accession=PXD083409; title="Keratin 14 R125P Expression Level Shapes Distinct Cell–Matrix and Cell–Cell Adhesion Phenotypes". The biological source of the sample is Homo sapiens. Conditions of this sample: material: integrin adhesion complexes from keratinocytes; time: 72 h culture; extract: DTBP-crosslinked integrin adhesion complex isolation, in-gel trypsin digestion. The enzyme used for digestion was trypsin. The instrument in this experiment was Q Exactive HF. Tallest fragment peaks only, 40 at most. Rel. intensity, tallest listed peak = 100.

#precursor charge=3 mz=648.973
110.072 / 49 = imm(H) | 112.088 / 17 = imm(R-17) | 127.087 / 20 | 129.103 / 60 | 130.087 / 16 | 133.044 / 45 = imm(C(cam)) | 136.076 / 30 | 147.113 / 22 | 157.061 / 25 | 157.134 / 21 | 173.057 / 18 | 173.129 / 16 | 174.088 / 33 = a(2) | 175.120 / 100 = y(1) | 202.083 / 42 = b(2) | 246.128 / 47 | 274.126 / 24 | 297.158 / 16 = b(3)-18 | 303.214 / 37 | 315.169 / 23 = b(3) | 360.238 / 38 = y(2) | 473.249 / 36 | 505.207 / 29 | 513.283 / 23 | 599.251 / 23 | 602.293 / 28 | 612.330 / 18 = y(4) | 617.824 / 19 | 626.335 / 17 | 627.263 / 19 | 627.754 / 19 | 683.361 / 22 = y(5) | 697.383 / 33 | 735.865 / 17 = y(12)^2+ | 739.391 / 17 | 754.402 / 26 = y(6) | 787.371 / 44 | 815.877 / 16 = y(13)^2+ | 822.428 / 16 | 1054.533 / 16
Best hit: NSLC[Carbamidomethyl]IENSC[Carbamidomethyl]IAAHDK[Carbamidomethyl]R
Assignment confidence: 0.45
Other possibilities: NSLC[Carbamidomethyl]IENSC[Carbamidomethyl]IAAH[Carbamidomethyl]DKR - 0.30; something unlisted - 0.25